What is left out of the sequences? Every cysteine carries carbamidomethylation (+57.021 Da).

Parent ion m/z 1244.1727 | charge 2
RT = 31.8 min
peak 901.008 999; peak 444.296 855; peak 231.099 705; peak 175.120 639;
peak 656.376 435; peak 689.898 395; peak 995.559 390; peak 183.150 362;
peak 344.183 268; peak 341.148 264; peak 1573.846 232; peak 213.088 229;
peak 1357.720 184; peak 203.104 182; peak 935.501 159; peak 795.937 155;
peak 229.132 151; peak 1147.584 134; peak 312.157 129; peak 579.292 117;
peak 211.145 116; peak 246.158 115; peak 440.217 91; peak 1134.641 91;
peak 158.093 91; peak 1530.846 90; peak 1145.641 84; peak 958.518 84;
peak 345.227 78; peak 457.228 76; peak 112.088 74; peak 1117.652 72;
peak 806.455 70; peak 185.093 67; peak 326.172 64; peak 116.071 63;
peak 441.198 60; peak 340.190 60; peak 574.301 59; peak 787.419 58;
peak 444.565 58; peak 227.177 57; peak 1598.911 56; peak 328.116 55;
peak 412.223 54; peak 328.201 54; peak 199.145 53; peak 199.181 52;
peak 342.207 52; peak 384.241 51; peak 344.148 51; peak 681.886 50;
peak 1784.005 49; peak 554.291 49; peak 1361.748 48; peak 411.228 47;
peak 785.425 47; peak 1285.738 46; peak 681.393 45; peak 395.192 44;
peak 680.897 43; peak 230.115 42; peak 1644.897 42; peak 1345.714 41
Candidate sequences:
* TELLDDPIPDQVRPIEPDVVAR [99%]
Modified residues: none; Molecular formula: C109H179N29O37; Backbone bonds with an ion: 13 of 21; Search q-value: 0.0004; Order not shown by the fragments: T1-E2, L4-D5, P7-I8, P9-D10, Q11-R13, P14-I15, P17-D18
Annotated peaks: 901.008 -> y16++ | 444.296 -> y4 | 231.099 -> b2 | 175.120 -> y1 | 656.376 -> y6 | 689.898 -> y12++ | 995.559 -> y9 | 183.150 -> internal-PI-CO | 344.183 -> b3 | 341.148 -> internal-PDQ | 1573.846 -> y14-NH3 | 213.088 -> b2-H2O | 203.104 -> a2 | 795.937 -> y14++ | 229.132 -> y2-NH3 | 312.157 -> internal-PDV | 211.145 -> internal-PI | 246.158 -> y2 | 440.217 -> internal-PDQV | 1134.641 -> y10-NH3 | 158.093 -> y1-NH3 | 958.518 -> y17++ | 345.227 -> y3 | 112.088 -> immonium R-NH3 | 326.172 -> b3-H2O | 441.198 -> internal-LDDP | 340.190 -> internal-PIE | 787.419 -> y14-NH3++ | 227.177 -> internal-LL | 328.116 -> internal-DDP | 328.201 -> y3-NH3 | 199.145 -> internal-VV | 199.181 -> internal-LL-CO | 342.207 -> internal-LLD | 384.241 -> internal-QVR | 344.148 -> internal-LDD | 554.291 -> b5-H2O | 411.228 -> internal-PDVV | 785.425 -> y7 | 681.393 -> y12-H2O++ M+1 | 680.897 -> y12-H2O++

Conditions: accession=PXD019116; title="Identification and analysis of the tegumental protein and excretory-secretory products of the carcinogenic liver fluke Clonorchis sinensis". Species in the dataset: Rattus norvegicus and Clonorchis sinensis. Proteome characterisation of adult Clonorchis sinensis liver flukes, a carcinogenic parasite, to find excretory-secretory products, tegument proteins and outer surface proteins. Three fractions were each analysed once: 6-h culture supernatant, sequentially extracted tegument, and surface-biotinylated proteins purified by streptavidin. Recorded for this sample: time: adult stage. The proteins had been digested by trypsin. The peptides were measured on LTQ Orbitrap Elite.